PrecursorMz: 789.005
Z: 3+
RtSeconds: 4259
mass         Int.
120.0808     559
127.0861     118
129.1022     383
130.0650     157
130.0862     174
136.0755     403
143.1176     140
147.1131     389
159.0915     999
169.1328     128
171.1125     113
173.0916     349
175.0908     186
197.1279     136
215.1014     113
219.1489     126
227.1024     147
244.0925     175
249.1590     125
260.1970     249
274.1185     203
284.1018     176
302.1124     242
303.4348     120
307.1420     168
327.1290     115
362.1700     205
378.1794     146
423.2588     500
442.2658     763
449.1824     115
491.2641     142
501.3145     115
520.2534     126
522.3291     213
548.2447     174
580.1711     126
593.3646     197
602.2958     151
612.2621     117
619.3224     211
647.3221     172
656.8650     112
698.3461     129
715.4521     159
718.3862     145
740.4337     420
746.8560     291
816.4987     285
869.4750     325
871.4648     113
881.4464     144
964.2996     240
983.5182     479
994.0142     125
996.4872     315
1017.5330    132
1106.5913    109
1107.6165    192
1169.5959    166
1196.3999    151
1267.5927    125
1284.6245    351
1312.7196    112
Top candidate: AMDM[Oxidation]DEDGTVDWNEFAVYLK
Conf.: 0.60
Alternatives: AM[Oxidation]DMDEDGTVDWNEFAVYLK 0.35
Too few site-determining ions to place the modification firmly.
Neutral mass: 2363.993 Da
Marked peaks for the first candidate: immonium F 120.08, y1-H2O 129.10, y1-NH3 130.09, immonium Y 136.08, int. AV-CO 143.12, y1 147.11, immonium W 159.09, int. AV 171.11, a2 175.09, int. VD 215.10, int. NE 244.09, y2 260.20, int. DW-CO 274.12, int. DW 302.11, y3 423.26, y4 522.33, b5 580.17, y5 593.36, y6 740.43, y7 869.48, b9-H2O 964.30, y8 983.52, y9 1169.60, b11 1196.40, y10-NH3 1267.59, y10 1284.62
Probably co-isolated: VFDWVPEPNDGLDYVQLAC[Carbamidomethyl]K (3+), giving y2 307.14, b3 362.17, y3 378.18, y4 491.26, y5 619.32, b5 647.32, y6 718.39, y8 996.49

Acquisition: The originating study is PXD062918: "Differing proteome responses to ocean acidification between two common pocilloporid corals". Organism of origin: Stylophora pistillata. The study asks how two pocilloporid corals, Stylophora pistillata and Pocillopora damicornis, adjust their proteomes to ocean acidification. Colonies were kept for about two months in seawater at control (~480 ppm), moderate (~940 ppm) or high (~2800 ppm) pCO2, and whole-body tissue was analysed by label-free quantitative proteomics with three or more replicates per species and treatment. Sample conditions: material: whole body tissue; treatment: seawater pCO2 ~940 ppm; time: 62 days; medium: seawater at 28 C; method: Q Exactive HF, label-free. Enzyme used for proteolysis: trypsin. Precursors were fragmented using HCD.